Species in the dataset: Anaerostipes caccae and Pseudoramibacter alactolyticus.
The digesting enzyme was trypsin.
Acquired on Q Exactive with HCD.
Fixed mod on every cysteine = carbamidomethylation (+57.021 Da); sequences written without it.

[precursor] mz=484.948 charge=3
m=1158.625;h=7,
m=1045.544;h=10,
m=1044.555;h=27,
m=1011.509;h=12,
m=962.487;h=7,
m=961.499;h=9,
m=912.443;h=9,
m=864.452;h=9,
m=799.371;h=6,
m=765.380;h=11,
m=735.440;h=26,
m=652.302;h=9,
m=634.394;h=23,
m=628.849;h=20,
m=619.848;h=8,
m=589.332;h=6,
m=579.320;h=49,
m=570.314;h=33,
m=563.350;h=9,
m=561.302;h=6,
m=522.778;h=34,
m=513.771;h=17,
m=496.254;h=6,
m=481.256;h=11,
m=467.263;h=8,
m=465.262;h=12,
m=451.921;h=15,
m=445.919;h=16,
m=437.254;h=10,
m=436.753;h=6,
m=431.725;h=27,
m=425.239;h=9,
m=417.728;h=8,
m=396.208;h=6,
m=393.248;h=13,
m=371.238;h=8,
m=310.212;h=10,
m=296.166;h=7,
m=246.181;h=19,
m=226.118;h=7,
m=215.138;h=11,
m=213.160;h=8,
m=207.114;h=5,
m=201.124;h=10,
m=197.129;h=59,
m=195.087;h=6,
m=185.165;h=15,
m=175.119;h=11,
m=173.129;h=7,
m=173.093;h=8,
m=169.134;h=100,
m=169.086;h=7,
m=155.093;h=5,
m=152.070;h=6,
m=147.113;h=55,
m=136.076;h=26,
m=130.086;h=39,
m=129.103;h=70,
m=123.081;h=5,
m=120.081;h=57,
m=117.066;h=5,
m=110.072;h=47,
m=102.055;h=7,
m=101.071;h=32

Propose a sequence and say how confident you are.
VPVLDGHTAAVFVK
How sure: 99%

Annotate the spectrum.
147.11 is y1, 246.18 is y2, 393.25 is y3, 563.35 is y5, 634.39 is y6, 735.44 is y7, 436.75 is y8++, 465.26 is y9++, 1044.56 is y10, 522.78 is y10++, 579.32 is y11++, 628.85 is y12++, 451.92 is y13+++, 197.13 is b2, 961.50 is b10, 481.26 is b10++, 129.10 is y1-H2O, 130.09 is y1-NH3, 513.77 is y10-H2O++, 570.31 is y11-H2O++, 619.85 is y12-H2O++, 169.13 is a2, 173.09 is int(TA), 185.17 is int(VL-CO), 195.09 is int(GH), 213.16 is int(VL), 310.21 is int(PVL), 425.24 is int(PVLD), 110.07 is immonium H, 120.08 is immonium F